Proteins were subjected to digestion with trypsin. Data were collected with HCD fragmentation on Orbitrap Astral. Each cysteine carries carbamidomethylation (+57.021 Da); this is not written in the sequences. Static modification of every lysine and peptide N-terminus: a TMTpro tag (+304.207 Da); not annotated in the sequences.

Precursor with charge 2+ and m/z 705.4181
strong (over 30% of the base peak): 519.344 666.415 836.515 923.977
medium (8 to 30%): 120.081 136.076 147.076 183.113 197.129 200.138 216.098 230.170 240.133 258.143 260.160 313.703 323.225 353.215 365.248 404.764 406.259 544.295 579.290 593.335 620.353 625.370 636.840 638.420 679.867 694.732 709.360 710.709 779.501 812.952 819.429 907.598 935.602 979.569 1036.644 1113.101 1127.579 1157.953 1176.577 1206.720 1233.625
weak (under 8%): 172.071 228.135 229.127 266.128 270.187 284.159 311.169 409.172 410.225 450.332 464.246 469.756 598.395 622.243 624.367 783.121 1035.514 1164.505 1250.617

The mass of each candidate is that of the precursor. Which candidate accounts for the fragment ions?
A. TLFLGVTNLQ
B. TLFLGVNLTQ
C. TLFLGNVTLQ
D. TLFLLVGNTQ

Option: A; peptide: TLFLGVTNLQ.

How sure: confident, 99%
What each peak is: 120.08 [Imm-F], 147.08 [y1], 240.13 [internal-GVT-H2O], 258.14 [internal-GVT], 260.16 [y2], 406.26 [b1], 519.34 [b2], 638.42 [a3], 666.42 [b3], 779.50 [b4], 836.52 [b5], 935.60 [b6], 1036.64 [b7]